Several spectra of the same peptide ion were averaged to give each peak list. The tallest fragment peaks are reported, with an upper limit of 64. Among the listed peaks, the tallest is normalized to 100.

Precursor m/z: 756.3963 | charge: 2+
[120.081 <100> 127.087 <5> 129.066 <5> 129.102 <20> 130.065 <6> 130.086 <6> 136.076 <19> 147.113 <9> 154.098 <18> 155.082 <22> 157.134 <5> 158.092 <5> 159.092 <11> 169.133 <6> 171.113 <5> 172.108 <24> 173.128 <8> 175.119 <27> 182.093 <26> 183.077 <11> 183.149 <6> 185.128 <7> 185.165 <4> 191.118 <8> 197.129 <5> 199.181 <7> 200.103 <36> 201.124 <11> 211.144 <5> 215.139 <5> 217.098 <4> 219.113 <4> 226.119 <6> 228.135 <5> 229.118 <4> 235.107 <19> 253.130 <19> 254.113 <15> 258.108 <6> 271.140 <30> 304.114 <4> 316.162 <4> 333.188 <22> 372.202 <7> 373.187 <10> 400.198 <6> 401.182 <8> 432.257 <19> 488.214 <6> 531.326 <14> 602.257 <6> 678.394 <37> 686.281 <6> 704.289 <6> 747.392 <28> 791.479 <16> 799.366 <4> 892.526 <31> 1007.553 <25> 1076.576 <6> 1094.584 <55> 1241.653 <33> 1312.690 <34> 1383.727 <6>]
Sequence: QAAFSDTIFVVGTR
Confidence: more likely than not
Runners-up: QAAFSN[+0.9840]TIFVVGTR (less likely)
Identified fragments, taking the likeliest candidate:
[120.081 <100>[immonium F] 127.087 <5>[none] 129.066 <5>[none] 129.102 <20>[none] 130.065 <6>[none] 130.086 <6>[none] 136.076 <19>[none] 147.113 <9>[none] 154.098 <18>[none] 155.082 <22>[none] 157.134 <5>[none] 158.092 <5>[y1-17] 159.092 <11>[none] 169.133 <6>[none] 171.113 <5>[none] 172.108 <24>[a2] 173.128 <8>[none] 175.119 <27>[y1] 182.093 <26>[b2-18] 183.077 <11>[b2-17] 183.149 <6>[none] 185.128 <7>[none] 185.165 <4>[none] 191.118 <8>[internal-AF-28] 197.129 <5>[internal-TI-18] 199.181 <7>[none] 200.103 <36>[b2] 201.124 <11>[none] 211.144 <5>[none] 215.139 <5>[internal-TI] 217.098 <4>[internal-FS-18] 219.113 <4>[internal-AF] 226.119 <6>[none] 228.135 <5>[none] 229.118 <4>[none] 235.107 <19>[internal-FS] 253.130 <19>[b3-18] 254.113 <15>[b3-17] 258.108 <6>[none] 271.140 <30>[b3] 304.114 <4>[internal-SDT] 316.162 <4>[y3-17] 333.188 <22>[y3] 372.202 <7>[none] 373.187 <10>[none] 400.198 <6>[b4-18] 401.182 <8>[b4-17] 432.257 <19>[y4] 488.214 <6>[b5-17] 531.326 <14>[y5] 602.257 <6>[b6-18] 678.394 <37>[y6] 686.281 <6>[none] 704.289 <6>[b7-17] 747.392 <28>[precursor-18^2] 791.479 <16>[y7] 799.366 <4>[none] 892.526 <31>[y8] 1007.553 <25>[y9] 1076.576 <6>[y10-18] 1094.584 <55>[y10] 1241.653 <33>[y11] 1312.690 <34>[y12] 1383.727 <6>[y13]]

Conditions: The sample was obtained from Escherichia coli. Fragmentation technique: HCD.